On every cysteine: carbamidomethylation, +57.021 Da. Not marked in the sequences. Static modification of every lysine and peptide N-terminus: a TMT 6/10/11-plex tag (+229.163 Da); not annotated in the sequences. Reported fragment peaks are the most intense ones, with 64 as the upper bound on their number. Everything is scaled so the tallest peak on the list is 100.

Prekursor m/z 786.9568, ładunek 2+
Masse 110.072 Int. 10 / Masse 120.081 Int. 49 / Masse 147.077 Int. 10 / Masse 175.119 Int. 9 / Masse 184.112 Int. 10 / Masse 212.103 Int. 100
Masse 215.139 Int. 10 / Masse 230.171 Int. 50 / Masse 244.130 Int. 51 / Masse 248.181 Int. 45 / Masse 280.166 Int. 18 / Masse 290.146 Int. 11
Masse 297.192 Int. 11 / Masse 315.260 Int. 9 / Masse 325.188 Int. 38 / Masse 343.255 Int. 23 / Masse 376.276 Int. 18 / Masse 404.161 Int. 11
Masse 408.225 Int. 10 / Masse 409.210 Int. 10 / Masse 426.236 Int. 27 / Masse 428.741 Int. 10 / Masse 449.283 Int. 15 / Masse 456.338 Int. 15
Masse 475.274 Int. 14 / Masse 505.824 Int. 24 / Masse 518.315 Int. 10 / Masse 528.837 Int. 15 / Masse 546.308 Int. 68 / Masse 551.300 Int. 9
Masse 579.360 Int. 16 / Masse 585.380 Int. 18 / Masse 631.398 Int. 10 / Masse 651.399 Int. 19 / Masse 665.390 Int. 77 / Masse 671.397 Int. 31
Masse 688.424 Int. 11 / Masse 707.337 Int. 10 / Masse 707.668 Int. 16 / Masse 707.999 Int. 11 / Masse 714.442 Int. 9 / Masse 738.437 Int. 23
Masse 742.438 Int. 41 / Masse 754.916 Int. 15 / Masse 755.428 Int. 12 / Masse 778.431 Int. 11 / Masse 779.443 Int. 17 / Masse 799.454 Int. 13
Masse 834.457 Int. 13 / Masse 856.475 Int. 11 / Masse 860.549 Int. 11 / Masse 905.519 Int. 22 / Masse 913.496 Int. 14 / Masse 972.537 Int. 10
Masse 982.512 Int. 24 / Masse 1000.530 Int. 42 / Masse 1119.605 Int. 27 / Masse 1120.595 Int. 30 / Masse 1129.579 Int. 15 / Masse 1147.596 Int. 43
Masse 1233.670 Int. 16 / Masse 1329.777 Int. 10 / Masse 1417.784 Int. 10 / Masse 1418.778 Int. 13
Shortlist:
1. CIKPVLCPQ, 90%
2. ICKPVLCPQ, 5%
Mass error: +3.6 ppm; Bond coverage: 5 of 8; Organism: Rattus norvegicus; Observed mass: 1571.899 Da; Order taken from the database: C1-K3, P4-V5
Matched peaks (first sequence):
147.077,y1
230.171,whole tag
244.130,y2
404.161,y3
528.837,b5 2+
585.380,b6 2+
665.390,b7 2+
860.549,b3
1329.777,b7

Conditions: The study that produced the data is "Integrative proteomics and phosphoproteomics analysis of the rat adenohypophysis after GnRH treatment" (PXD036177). Sample source (organism): Rattus norvegicus. Sample details: material: adenohypophysis; multiplexed conditions: negative control and GnRH (gonadorelin) treated. The protease here was trypsin. MS2 spectra: HCD, acquired on Q Exactive HF.